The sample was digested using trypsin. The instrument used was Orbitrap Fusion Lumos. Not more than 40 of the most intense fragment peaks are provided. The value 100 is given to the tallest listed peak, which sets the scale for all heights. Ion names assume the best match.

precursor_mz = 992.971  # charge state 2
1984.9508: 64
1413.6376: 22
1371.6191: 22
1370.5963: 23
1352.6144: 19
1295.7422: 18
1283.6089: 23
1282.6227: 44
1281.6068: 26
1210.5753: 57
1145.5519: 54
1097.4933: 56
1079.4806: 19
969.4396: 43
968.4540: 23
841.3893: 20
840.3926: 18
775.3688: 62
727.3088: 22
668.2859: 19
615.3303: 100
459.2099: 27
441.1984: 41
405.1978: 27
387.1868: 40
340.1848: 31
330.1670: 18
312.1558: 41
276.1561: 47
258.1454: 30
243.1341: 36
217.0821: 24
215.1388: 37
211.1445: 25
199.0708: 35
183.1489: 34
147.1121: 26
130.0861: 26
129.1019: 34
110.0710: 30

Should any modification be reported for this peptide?
Reportable modification: yes; carbamidomethylation on C11.

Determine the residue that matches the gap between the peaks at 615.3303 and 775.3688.
The distance between the peaks is 160.0385, which fits the residue mass of cysteine (C) with carbamidomethylation, 160.0306.

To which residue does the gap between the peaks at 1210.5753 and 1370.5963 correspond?
Observed difference: 160.0210. Matching residue: cysteine (C) with carbamidomethylation. Residue mass: 160.0306.

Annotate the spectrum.
147.1121 (y1 +K), 276.1561 (y2 +E), 405.1978 (y3 +E), 615.3303 (y5 +PL), 775.3688 (y6 +C(cam)), 1145.5519 (y9 +EQI), 1282.6227 (y10 +H), 1413.6376 (y11 +M), 243.1341 (b2 +EL), 330.1670 (b3 +S), 459.2099 (b4 +E), 840.3926 (b7 +IMH), 969.4396 (b8 +E), 1097.4933 (b9 +Q), 1210.5753 (b10 +I), 1370.5963 (b11 +C(cam)), 129.1019 (y1-H2O), 130.0861 (y1-NH3), 258.1454 (y2-H2O), 387.1868 (y3-H2O), 312.1558 (b3-H2O), 441.1984 (b4-H2O), 1079.4806 (b9-H2O), 1352.6144 (b11-H2O), 215.1388 (a2), 183.1489 (internal PL-CO), 199.0708 (internal SE-H2O), 211.1445 (internal PL), 217.0821 (internal SE), 340.1848 (internal PLE), 110.0710 (imm. H), 841.3893 (b7 isotope)

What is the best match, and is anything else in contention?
{"ELSEIMHEQIC(cam)PLEEK": "very strong, 99%"}

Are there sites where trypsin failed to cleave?
None were missed.